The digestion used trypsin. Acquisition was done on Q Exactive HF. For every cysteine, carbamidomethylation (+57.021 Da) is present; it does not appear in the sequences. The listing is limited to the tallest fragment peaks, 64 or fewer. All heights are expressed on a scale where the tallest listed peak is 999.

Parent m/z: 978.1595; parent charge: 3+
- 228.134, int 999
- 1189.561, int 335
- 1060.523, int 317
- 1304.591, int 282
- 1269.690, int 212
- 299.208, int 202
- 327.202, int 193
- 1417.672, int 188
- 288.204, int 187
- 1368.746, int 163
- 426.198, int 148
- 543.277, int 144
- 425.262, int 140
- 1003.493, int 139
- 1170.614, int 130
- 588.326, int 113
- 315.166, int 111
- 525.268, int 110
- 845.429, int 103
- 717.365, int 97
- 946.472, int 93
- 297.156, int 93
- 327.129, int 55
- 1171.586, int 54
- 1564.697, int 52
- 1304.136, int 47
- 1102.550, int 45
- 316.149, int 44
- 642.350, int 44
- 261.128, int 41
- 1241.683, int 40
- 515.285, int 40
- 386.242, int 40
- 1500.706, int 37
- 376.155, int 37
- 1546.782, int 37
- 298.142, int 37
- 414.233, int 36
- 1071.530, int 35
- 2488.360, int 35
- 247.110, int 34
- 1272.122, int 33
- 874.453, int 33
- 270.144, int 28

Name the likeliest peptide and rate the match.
{"AGVVSEVSADRVVVM[Oxidation]LDEGGTQEYHLR": 0.90}

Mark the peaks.
- 228.134: b3
- 247.110: int VM[Oxidation]
- 261.128: int M[Oxidation]L
- 288.204: y2
- 298.142: int VSE-H2O
- 299.208: a4
- 316.149: int VSE
- 327.202: b4
- 376.155: int M[Oxidation]LD
- 386.242: a5
- 414.233: b5
- 425.262: y3
- 515.285: a6
- 525.268: b6-H2O
- 543.277: b6
- 588.326: y4
- 642.350: b7
- 717.365: y5
- 845.429: y6
- 946.472: y7
- 1003.493: y8
- 1060.523: y9
- 1071.530: b11
- 1102.550: y19++
- 1170.614: b12
- 1189.561: y10
- 1241.683: a13
- 1269.690: b13
- 1304.591: y11
- 1368.746: b14
- 1417.672: y12
- 1500.706: y13-CH4SO
- 1564.697: y13